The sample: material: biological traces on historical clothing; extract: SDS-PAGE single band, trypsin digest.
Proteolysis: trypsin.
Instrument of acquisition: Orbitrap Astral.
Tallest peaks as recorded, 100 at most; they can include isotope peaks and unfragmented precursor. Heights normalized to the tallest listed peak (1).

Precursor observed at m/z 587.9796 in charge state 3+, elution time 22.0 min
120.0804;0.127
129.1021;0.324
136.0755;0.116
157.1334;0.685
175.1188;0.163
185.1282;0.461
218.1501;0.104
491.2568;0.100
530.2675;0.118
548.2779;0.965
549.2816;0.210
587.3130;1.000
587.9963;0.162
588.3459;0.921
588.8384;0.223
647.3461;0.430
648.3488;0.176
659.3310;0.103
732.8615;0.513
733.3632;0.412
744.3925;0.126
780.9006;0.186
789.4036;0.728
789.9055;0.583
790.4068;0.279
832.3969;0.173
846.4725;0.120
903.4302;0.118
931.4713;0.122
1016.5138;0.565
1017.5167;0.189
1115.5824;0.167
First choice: AIIFDRDANVVGTSQR
Estimated confidence: 99%
Mods: none; Precursor mass error: +0.0 ppm; Share of listed intensity explained: 65%; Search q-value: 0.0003; Stretches of unproven order: A1-I2, D5-N9, T13-Q15
Peak identities:
  548.2779 y5
  789.4036 y14++
  157.1334 a2
  789.9055 y14++ 13C
  1016.5138 b9
  732.8615 y13++
  185.1282 b2
  647.3461 y6
  733.3632 y13++ 13C
  790.4068 y14++ 13C2
  549.2816 y5 13C
  1017.5167 b9 13C
  648.3488 y6 13C
  1115.5824 b10
  175.1188 y1
  120.0804 immonium F
  530.2675 y5-H2O
  659.3310 y12++
  491.2568 y4